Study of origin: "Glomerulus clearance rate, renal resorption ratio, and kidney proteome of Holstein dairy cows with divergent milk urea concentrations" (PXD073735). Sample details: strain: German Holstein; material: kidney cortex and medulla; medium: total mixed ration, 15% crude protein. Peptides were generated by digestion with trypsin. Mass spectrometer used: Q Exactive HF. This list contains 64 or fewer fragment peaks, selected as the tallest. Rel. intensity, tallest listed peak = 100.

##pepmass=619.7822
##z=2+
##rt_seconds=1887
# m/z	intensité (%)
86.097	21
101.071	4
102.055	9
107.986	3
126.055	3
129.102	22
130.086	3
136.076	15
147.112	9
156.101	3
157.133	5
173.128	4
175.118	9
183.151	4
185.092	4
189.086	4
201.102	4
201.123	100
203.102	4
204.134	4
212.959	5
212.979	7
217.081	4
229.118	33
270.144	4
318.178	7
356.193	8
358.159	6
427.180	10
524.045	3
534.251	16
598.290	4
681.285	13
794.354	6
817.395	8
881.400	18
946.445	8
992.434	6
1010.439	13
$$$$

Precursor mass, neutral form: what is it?
Evaluating 2 × (m/z − 1.00728) gives 1237.550 Da.

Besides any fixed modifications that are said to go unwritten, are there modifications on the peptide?
Yes. On the peptide: oxidation on M6.

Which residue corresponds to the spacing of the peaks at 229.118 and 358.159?
It works out to 129.041, which fits glutamate (E) (residue mass 129.043).

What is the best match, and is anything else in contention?
DIESLM[Oxidation]SEGNK
Confidence: firm, 99%
Also possible: -

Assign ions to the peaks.
147.112 y1, 318.178 y3, 534.251 y5, 681.285 y6, 881.400 y8, 1010.439 y9, 229.118 b2, 358.159 b3, 129.102 y1-H2O, 130.086 y1-NH3, 946.445 y9-CH4SO, 992.434 y9-H2O, 427.180 b4-H2O, 201.123 a2, 189.086 ES-CO internal, 217.081 ES internal, 86.097 imm(L/I), 102.055 imm(E)

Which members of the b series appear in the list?
b2 and b3.

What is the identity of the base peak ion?
At m/z 201.123: a2, corresponding to the first 2 residues (DI), charge 1+, minus CO.

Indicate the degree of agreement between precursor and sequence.
Theory gives m/z 619.7821; the error is then +0.2 ppm.

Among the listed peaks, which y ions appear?
y1, y3, y5, y6, y8 and y9.